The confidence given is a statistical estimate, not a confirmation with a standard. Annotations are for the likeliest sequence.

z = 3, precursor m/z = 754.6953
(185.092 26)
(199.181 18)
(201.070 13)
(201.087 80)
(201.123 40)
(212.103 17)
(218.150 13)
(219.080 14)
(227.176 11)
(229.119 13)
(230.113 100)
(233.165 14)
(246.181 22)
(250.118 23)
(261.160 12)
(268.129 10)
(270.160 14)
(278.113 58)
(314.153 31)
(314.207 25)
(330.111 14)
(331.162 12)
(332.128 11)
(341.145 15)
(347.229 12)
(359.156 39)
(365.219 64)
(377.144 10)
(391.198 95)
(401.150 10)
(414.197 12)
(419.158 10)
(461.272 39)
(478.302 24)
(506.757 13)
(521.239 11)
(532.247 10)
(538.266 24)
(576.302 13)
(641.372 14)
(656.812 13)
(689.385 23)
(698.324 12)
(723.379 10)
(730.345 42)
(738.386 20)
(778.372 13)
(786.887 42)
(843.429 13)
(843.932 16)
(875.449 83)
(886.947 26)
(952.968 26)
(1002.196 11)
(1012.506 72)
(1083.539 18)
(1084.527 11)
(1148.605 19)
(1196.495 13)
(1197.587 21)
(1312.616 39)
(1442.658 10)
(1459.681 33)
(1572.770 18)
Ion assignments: 246.18 (y2) | 347.23 (y3) | 461.27 (y4) | 576.30 (y5) | 689.39 (y6) | 875.45 (y8) | 1012.51 (y9) | 506.76 (y9++) | 1083.54 (y10) | 1197.59 (y11) | 1312.62 (y12) | 656.81 (y12++) | 1459.68 (y13) | 730.35 (y13++) | 1572.77 (y14) | 786.89 (y14++) | 843.43 (y15++) | 886.95 (y16++) | 230.11 (b3) | 359.16 (b4) | 1442.66 (y13-NH3) | 778.37 (y14-NH3++) | 212.10 (b3-H2O) | 341.15 (b4-H2O) | 331.16 (a4) | 199.18 (internal-LL-CO) | 201.07 (internal-MS-H2O) | 201.09 (internal-AE) | 201.12 (internal-SL) | 219.08 (internal-MS) | 227.18 (internal-LL) | 229.12 (internal-LD) | 233.17 (internal-LF-CO) | 261.16 (internal-LF) | 314.21 (internal-SLL) | 332.13 (internal-AEM) | 377.14 (internal-FDN) | 419.16 (internal-AEMS) | 843.93 (y15++ M+1)
Best match: SAAEMSLLFDNAHGELDNTVK
Assignment confidence: 0.99
Other possibilities: nothing close
Mods: none
Precursor mass error: +0.3 ppm
Explained intensity: 64%
Bond coverage: 16 of 20
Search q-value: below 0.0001
Protein: DNA polymerase III subunit alpha (dnaE, Q8KE50)
Position in protein: 249-269
Species: Chlorobaculum tepidum
Order not fixed by the main ion series: S1-A3, G14-E15, V20-K21

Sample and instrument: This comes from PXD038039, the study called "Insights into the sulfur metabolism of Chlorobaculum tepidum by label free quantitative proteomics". Taxon: Chlorobaculum tepidum TLS. Experimental condition: material: whole cell lysate; time: 20 hours post incubation. Cleaved with trypsin. Fragmentation | HCD.